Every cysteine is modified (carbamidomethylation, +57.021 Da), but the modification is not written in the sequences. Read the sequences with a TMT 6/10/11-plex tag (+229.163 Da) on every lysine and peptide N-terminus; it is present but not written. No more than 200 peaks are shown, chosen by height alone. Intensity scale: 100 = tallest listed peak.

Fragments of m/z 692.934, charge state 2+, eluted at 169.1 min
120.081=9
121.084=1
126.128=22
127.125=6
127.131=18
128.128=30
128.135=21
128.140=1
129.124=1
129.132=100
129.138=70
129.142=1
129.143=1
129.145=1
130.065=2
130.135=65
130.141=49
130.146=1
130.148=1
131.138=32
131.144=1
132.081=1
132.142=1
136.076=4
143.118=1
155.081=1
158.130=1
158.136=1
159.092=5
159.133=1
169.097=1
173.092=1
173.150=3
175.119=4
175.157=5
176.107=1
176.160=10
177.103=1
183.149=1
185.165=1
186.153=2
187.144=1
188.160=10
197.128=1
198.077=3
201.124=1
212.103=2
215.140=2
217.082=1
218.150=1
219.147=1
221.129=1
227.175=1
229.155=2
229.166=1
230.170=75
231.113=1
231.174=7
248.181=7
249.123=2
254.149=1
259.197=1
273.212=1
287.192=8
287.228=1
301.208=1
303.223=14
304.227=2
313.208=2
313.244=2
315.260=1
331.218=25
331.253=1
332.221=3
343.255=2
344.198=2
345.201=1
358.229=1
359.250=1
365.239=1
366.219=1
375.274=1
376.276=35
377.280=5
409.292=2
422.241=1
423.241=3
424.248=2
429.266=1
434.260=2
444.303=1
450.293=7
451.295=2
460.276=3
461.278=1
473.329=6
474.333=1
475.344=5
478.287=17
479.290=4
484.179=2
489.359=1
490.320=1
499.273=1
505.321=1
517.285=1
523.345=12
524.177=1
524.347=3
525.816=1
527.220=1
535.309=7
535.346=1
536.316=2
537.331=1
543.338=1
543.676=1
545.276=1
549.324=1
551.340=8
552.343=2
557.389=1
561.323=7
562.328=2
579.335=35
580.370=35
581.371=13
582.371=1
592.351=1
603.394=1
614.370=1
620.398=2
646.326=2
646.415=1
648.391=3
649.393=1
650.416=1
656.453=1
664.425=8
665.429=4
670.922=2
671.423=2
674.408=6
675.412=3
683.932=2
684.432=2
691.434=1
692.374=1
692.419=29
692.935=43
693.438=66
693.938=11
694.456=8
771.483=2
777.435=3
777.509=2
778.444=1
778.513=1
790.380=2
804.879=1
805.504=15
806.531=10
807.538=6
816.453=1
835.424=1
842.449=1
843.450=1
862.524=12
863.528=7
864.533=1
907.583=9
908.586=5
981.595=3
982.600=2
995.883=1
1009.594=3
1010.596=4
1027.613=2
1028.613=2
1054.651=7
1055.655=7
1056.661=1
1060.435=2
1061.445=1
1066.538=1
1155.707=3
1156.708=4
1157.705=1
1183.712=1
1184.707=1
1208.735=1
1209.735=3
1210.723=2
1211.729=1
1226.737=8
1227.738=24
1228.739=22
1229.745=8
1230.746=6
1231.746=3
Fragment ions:
376.276  y1 +K
523.345  y2 +F
580.370  y3 +G
806.531  y5 +LL
907.583  y6 +T
1054.651  y7 +F
331.218  b1 +T
478.287  b2 +F
579.335  b3 +T
805.504  b5 +LL
862.524  b6 +G
1009.594  b7 +F
359.250  y1-NH3
460.276  b2-H2O
561.323  b3-H2O
674.408  b4-H2O
303.223  a1
450.293  a2
551.340  a3
777.509  a5
981.595  a7
683.932  precursor-H2O^2
692.935  precursor^2
187.144  int(TL-CO)
197.128  int(TL-H2O)
215.140  int(TL)
221.129  int(FT-CO)
227.175  int(LL)
231.113  int(FT-H2O)
249.123  int(FT)
120.081  Imm-F
230.170  tag ion
126.128  reporter ion
127.125  reporter ion
127.131  reporter ion
128.128  reporter ion
128.135  reporter ion
128.140  reporter ion
129.132  reporter ion
129.138  reporter ion
129.142  reporter ion
129.143  reporter ion
129.145  reporter ion
130.135  reporter ion
130.141  reporter ion
130.146  reporter ion
130.148  reporter ion
131.138  reporter ion
131.144  reporter ion
121.084  Imm-F 13C
132.142  reporter ion 13C
231.174  tag ion 13C
304.227  a1 13C
332.221  b1 13C
377.280  y1 13C
451.295  a2 13C
461.278  b2-H2O 13C
479.290  b2 13C
524.347  y2 13C
552.343  a3 13C
562.328  b3-H2O 13C
581.371  y3 13C
582.371  y3 13C2
675.412  b4-H2O 13C
684.432  precursor-H2O^2 13C
693.438  precursor^2 13C
693.938  precursor^2 13C2
778.513  a5 13C
807.538  y5 13C
863.528  b6 13C
864.533  b6 13C2
908.586  y6 13C
982.600  a7 13C
1010.596  b7 13C
1055.655  y7 13C
1056.661  y7 13C2
ID: TFTLLGFK
Conf.: confident
Also possible: nothing close
Cleavages seen: 6 of 7
Protein match: Unconventional myosin-Vc (MYO5C, Q9NQX4)
Protein positions: 309-316
Taxon: Homo sapiens

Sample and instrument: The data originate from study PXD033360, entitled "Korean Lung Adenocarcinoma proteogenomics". Sample origin: Homo sapiens. Experimental condition: material: lung tissue; clinical group: never-smoker lung adenocarcinoma without EGFR or ALK alteration; extract: tryptic peptides, high-pH reversed-phase fraction, global proteome; fraction: 11. Protease for the digest: trypsin. Acquisition: HCD on Q Exactive.